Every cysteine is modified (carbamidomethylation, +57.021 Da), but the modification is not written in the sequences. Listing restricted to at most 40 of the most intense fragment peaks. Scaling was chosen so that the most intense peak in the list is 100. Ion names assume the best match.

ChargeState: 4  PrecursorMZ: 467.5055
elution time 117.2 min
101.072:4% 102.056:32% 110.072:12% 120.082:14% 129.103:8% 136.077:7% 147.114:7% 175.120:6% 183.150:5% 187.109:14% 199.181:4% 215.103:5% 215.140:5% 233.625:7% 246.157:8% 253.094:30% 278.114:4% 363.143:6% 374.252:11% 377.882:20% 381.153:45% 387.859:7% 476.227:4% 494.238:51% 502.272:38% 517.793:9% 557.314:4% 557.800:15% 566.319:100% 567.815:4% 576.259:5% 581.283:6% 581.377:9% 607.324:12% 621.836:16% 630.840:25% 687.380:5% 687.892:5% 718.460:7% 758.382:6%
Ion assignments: 147.11 (y1 +K), 374.25 (y3 +AR), 517.79 (y8^2+), 566.32 (y9^2+ +P), 377.88 (y9^3+), 630.84 (y10^2+ +E), 687.38 (y11^2+ +L), 253.09 (b2 +DH), 381.15 (b3 +Q), 494.24 (b4 +L), 607.32 (b5 +L), 129.10 (y1-H2O), 557.31 (y9-H2O^2+), 557.80 (y9-NH3^2+), 621.84 (y10-H2O^2+), 363.14 (b3-H2O), 476.23 (b4-H2O), 758.38 (int. PIRDFE), 101.07 (imm. Q), 102.06 (imm. E), 110.07 (imm. H), 120.08 (imm. F)
Ranking:
#1 DHQLLEPIRDFEARK (confidence 99%)
PTMs: none
Formula: C82H131N25O25
Calculated mass: 1865.9748 Da
Intensity explained: 75%
Cleavages seen: 8 of 14
Protein match: Tripartite motif-containing protein 29 (TRIM29, Q14134)
Protein positions: 210-224
Residues whose order the peaks leave open: D1-H2, I8-E12, A13-R14

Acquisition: The material is from Homo sapiens. Sample details: material: cell line; clinical group: cervical cancer; strain: ME180C13. enzyme=trypsin. Precursors were fragmented using HCD.